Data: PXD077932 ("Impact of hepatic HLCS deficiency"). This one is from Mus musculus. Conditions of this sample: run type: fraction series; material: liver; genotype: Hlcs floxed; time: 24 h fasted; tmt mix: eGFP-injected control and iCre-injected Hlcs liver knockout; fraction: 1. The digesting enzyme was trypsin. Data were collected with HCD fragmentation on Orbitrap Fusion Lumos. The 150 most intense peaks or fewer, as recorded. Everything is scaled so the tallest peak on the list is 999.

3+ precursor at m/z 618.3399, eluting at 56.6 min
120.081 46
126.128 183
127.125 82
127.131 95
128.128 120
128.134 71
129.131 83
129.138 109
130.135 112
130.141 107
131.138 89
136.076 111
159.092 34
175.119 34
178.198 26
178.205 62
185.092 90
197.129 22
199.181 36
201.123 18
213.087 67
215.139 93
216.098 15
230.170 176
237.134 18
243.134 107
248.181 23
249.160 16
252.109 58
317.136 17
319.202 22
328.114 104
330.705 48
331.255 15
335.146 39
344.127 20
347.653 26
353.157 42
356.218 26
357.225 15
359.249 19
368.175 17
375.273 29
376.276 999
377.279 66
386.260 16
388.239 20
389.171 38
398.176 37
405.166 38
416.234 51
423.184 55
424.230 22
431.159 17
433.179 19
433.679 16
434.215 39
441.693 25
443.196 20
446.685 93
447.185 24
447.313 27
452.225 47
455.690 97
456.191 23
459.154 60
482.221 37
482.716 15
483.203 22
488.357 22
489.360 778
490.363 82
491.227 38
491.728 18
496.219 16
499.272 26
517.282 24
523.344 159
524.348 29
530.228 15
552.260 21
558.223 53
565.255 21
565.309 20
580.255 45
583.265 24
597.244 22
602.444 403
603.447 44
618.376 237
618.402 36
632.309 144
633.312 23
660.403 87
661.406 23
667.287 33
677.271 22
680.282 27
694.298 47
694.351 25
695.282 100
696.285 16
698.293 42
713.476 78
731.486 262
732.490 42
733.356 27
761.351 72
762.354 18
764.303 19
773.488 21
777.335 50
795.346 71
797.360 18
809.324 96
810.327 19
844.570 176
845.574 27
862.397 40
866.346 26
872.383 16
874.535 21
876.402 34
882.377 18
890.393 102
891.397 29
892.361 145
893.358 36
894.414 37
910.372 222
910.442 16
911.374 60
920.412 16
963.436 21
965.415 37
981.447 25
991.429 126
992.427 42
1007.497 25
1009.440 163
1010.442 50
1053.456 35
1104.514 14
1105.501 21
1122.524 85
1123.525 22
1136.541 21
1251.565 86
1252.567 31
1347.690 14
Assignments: 126.128 = reporter; 127.125 = reporter; 127.131 = reporter; 128.128 = reporter; 128.134 = reporter; 129.131 = reporter; 129.138 = reporter; 130.135 = reporter; 130.141 = reporter; 131.138 = reporter; 185.092 = a2; 201.123 = int TV; 213.087 = b2; 215.139 = int LE-CO; 216.098 = int NT; 230.170 = intact tag; 237.134 = int VH; 243.134 = int LE; 252.109 = int HN; 328.114 = b3; 335.146 = int HNT-H2O; 344.127 = int PDM; 353.157 = int HNT; 356.218 = int LEL; 359.249 = y1-NH3; 368.175 = int MVH; 376.276 = y1; 377.279 = y1 iso1; 405.166 = b7^2; 431.159 = a4; 443.196 = int PDMV; 446.685 = b8-H2O^2; 447.185 = b8-H2O^2 iso1; 452.225 = int VHNT; 455.690 = b8^2; 456.191 = b8^2 iso1; 459.154 = b4; 482.221 = int MVHN; 483.203 = int DMVH; 489.360 = y2; 490.363 = y2 iso1; 496.219 = b9-H2O^2; 530.228 = a5; 558.223 = b5; 580.255 = int PDMVH; 602.444 = y3; 603.447 = y3 iso1; 667.287 = a6; 677.271 = b6-H2O; 694.298 = int PDMVHN; 695.282 = b6; 696.285 = b6 iso1; 713.476 = y4-H2O; 731.486 = y4; 732.490 = y4 iso1; 809.324 = b7; 810.327 = b7 iso1; 844.570 = y5; 845.574 = y5 iso1; 882.377 = a8; 892.361 = b8-H2O; 893.358 = b8-H2O iso1; 910.372 = b8; 911.374 = b8 iso1; 981.447 = a9; 991.429 = b9-H2O; 992.427 = b9-H2O iso1; 1009.440 = b9; 1010.442 = b9 iso1; 1104.514 = b10-H2O; 1105.501 = b10-NH3; 1122.524 = b10; 1123.525 = b10 iso1; 1251.565 = b11; 1252.567 = b11 iso1
Candidate: DPDMVHNTVLELIK(tmt)
ID confidence: 0.99
Other possibilities: none
PTMs: a TMT 6/10/11-plex tag on K14 | Calculated mass: 1851.9967 Da | Error: +0.6 ppm | Share of listed intensity explained: 71% | From protein: 2,4-dienoyl-CoA reductase [(3E)-enoyl-CoA-producing], mitochondrial (Decr1, Q9CQ62) | Location: 120-133 | Organism: Mus musculus